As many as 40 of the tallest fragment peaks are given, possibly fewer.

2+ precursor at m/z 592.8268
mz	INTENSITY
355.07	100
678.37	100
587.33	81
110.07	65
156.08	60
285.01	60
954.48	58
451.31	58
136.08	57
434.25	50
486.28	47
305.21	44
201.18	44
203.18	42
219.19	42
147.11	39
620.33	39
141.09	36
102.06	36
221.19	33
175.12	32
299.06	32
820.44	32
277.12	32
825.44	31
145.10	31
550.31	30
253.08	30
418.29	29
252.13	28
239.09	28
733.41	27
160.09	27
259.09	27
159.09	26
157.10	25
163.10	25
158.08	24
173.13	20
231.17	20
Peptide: [iTRAQ8plex]-SSAQFEVL - 0.55
Annotation:
mz,ion
678.37,b4
954.48,b6
102.06,immonium E
825.44,b5
550.31,b3
231.17,y2

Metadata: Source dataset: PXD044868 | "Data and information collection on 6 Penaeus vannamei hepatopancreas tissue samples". Biological source: Penaeus vannamei. Conditions of this sample: material: hepatopancreas; treatment: white spot syndrome virus infection; time: 12 h post infection. The protease used was trypsin. Acquisition instrument: Q Exactive HF.